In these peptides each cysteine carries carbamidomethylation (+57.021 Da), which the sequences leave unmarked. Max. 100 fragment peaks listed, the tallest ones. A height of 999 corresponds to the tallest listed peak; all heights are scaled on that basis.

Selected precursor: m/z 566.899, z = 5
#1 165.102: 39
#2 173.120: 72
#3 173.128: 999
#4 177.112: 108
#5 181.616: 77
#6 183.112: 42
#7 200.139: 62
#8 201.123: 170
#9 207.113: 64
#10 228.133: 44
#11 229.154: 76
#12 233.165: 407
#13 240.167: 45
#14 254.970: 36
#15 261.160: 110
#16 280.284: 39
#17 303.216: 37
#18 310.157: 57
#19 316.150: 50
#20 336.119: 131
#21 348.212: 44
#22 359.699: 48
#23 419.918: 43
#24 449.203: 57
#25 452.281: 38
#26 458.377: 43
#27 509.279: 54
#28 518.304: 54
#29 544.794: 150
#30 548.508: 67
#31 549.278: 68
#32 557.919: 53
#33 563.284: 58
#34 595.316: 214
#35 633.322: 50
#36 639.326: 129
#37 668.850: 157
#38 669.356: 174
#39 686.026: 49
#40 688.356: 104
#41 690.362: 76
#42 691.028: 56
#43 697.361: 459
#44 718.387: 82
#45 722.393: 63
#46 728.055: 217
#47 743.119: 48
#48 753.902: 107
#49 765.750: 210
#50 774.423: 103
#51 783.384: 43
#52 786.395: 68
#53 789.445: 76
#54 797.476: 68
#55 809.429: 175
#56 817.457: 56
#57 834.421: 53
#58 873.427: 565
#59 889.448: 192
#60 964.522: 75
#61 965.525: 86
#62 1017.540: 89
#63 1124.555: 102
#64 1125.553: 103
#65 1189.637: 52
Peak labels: {"303.216": "y2+ +RK", "518.304": "y4+ +SQ", "774.423": "y6+ +QQ", "889.448": "y7+ +D", "1017.540": "y8+ +K", "509.279": "y8++", "544.794": "y9++ +A", "1189.637": "y10+ +T", "595.316": "y10++", "668.850": "y11++ +F", "697.361": "y12++ +G", "753.902": "y13++ +I", "690.362": "y17+++", "728.055": "y18+++ +L", "765.750": "y19+++ +L", "201.123": "b2+ +TV", "316.150": "b3+ +D", "688.356": "y12-H2O++", "183.112": "b2-H2O+", "173.128": "a2+", "200.139": "internal AK", "336.119": "internal DGY", "449.203": "internal DGYL", "669.356": "y11++ M+1"}
Suggested sequence: TVDGYLLRVFCIGFTAKDQQSQRK (prob. 99%)
PTMs: only the fixed ones | Chemical formula: C125H200N36O37S | Calculated monoisotopic mass: 2829.4596 Da | Backbone bonds with an ion: 15 of 23 | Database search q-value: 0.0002 | From protein: Small ribosomal subunit protein eS1 (RpS3A, P55830) | Taxon: Drosophila melanogaster

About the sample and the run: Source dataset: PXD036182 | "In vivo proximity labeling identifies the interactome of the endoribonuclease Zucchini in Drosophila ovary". Taxon: Drosophila melanogaster. The digesting enzyme was trypsin. How were the spectra acquired? On Orbitrap Eclipse, using HCD.